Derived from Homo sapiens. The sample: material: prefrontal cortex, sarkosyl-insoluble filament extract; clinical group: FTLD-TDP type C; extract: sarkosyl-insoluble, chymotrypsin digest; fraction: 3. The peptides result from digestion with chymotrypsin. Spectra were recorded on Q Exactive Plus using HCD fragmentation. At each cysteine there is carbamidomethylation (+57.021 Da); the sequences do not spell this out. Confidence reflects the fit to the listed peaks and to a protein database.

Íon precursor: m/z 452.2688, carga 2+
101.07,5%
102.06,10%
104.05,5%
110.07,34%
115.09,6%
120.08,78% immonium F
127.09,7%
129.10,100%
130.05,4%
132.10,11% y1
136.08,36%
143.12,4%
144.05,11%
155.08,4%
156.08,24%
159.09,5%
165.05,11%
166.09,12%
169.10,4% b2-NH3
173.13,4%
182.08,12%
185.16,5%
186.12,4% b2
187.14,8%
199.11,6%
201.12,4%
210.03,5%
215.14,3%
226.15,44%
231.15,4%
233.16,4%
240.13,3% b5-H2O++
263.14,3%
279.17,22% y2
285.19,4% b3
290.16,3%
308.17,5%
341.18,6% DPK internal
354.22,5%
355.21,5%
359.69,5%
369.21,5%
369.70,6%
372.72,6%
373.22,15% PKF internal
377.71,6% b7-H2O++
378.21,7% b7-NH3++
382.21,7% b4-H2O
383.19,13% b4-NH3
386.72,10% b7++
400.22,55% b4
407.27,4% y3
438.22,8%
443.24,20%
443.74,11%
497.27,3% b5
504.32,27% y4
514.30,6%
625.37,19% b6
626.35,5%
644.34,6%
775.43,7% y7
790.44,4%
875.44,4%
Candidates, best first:
- KGVDPKFL, 0.99
PTMs: none | Chemical formula: C43H70N10O11 | Share of listed intensity explained: 39% | Cleavages seen: 7 of 7 | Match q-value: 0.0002